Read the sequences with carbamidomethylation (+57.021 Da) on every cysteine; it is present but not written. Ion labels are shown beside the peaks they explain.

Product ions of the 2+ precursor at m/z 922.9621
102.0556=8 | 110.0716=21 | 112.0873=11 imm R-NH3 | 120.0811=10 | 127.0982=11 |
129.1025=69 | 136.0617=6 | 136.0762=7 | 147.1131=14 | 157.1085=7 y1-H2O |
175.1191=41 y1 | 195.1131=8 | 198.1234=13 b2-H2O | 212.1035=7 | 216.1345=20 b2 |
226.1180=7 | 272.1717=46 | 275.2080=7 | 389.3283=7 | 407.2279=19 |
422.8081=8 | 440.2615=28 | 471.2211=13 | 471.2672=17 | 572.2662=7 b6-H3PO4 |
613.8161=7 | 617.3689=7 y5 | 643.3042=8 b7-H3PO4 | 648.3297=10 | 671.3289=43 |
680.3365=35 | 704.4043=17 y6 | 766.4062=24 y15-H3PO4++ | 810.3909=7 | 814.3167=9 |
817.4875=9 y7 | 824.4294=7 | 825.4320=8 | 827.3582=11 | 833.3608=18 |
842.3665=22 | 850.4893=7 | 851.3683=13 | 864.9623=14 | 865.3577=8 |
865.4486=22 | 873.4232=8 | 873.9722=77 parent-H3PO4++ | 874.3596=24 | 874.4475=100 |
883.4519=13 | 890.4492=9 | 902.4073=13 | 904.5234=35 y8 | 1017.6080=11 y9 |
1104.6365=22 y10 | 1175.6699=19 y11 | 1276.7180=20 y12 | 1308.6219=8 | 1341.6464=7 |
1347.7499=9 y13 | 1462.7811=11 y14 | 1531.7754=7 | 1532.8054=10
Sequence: SKS(ph)DATASISLSSNLKR
Probability: 95%
Next best: none
Modifications: phosphorylation on S3; Calculated mass: 1843.9041 Da; Error: +3.0 ppm; Bond coverage: 12 of 16; Protein match: Phosphatidylinositol 4-kinase beta (PI4KB, Q9UBF8); Taxon: Homo sapiens; Order taken from the database: S1-K2, S13-K16

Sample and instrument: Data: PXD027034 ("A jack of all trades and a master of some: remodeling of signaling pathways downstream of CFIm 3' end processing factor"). organism=Homo sapiens. Sample conditions: material: cultured cells (cell line). Instrument = Q Exactive HF.